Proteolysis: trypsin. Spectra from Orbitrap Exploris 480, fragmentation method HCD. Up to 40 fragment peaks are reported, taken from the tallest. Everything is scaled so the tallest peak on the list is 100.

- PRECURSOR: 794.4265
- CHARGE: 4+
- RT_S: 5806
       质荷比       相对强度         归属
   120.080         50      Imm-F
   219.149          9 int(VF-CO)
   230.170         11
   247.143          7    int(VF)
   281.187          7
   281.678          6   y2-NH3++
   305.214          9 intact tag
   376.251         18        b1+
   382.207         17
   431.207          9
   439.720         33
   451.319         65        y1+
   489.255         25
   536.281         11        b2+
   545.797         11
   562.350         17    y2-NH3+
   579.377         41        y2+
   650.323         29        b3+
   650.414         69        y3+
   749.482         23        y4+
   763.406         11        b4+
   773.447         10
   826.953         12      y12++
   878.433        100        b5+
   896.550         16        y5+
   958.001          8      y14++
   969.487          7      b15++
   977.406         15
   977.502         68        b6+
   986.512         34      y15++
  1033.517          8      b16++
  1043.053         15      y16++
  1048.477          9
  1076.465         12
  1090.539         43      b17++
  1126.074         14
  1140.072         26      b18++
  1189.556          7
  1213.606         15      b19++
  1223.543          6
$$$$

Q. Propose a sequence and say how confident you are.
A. (tmtpro)-AC(cam)NLDVILGFDGSRDQNVFVAQK(tmtpro), high

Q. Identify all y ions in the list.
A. y1, y2, y3, y4, y5, y12, y14, y15 and y16.

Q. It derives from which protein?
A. Collagen alpha-3(VI) chain (COL6A3, P12111), residues 1834 to 1856.

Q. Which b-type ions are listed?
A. b1, b2, b3, b4, b5, b6, b15, b16, b17, b18 and b19.

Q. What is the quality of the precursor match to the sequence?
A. By calculation the m/z is 794.4270, which means an error of -0.6 ppm.